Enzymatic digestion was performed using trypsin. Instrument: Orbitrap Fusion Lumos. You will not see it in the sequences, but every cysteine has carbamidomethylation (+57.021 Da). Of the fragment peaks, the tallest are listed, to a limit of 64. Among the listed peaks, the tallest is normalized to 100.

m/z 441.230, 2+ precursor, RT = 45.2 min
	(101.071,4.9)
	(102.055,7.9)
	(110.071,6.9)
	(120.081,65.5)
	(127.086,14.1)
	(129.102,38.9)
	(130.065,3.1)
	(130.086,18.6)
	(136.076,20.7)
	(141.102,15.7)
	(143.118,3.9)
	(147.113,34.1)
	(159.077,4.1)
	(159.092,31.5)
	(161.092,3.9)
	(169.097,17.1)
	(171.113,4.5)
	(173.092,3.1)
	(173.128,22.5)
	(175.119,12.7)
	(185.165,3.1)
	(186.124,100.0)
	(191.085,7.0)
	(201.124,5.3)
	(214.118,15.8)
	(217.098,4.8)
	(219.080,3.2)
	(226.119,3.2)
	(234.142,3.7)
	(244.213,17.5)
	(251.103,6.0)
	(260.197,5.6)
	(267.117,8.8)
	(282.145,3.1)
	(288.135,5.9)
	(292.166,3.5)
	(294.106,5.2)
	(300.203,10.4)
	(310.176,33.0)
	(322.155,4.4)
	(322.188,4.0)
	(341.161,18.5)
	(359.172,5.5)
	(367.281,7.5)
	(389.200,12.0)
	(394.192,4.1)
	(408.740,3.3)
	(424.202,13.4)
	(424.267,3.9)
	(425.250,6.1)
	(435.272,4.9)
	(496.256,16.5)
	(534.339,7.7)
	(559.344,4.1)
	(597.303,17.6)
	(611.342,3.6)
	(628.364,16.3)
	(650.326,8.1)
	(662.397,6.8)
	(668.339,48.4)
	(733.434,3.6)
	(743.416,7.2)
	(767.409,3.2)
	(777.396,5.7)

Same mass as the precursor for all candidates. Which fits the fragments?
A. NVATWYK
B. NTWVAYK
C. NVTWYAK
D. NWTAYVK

A, NVATWYK. b and y ions that find a matching peak: 7 for A, 3 for B, 4 for C and 2 for D.

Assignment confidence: 0.99
Assigned peaks: 147.113 y(1) | 310.176 y(2) | 496.256 y(3) | 597.303 y(4) | 668.339 y(5) | 767.409 y(6) | 214.118 b(2) | 129.102 y(1)-18 | 130.086 y(1)-17 | 292.166 y(2)-18 | 650.326 y(5)-18 | 186.124 a(2) | 143.118 internal-VA-28 | 171.113 internal-VA | 173.092 internal-AT | 288.135 internal-TW | 341.161 internal-ATW-18 | 359.172 internal-ATW | 136.076 imm Y | 159.092 imm W